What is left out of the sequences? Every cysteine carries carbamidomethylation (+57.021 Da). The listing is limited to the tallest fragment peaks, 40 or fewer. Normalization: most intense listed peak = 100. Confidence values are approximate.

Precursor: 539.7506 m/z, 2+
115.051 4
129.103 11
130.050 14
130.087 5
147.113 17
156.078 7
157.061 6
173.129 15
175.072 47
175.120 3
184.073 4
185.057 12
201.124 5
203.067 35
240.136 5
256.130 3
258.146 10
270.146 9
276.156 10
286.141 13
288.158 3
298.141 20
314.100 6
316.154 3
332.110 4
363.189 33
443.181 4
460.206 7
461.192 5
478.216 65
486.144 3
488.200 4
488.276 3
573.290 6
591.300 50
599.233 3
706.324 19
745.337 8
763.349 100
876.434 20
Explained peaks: 147.113 = y1 +K; 276.156 = y2 +E; 363.189 = y3 +S; 478.216 = y4 +D; 591.300 = y5 +I; 706.324 = y6 +D; 763.349 = y7 +G; 876.434 = y8 +L; 203.067 = b2 +DS; 316.154 = b3 +L; 488.200 = b5 +GD; 129.103 = y1-H2O; 130.087 = y1-NH3; 258.146 = y2-H2O; 460.206 = y4-H2O; 461.192 = y4-NH3; 573.290 = y5-H2O; 745.337 = y7-H2O; 185.057 = b2-H2O; 298.141 = b3-H2O; 175.072 = a2; 288.158 = a3; 173.129 = internal SL-CO; 201.124 = internal SL; 286.141 = internal LGD; 314.100 = internal DSE-H2O; 332.110 = internal DSE
Top hit: DSLGDIDSEK (confidence 0.99)
Monoisotopic mass: 1077.4826 Da; Mass error: +3.8 ppm; Intensity explained: 89%; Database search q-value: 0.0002; Measured neutral mass: 1077.487 Da; Residues whose order the peaks leave open: D1-S2

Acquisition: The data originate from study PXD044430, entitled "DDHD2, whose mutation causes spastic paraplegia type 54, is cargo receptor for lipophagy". Material from Homo sapiens was analysed. The digestion used trypsin. Measured on Orbitrap Fusion Lumos (HCD).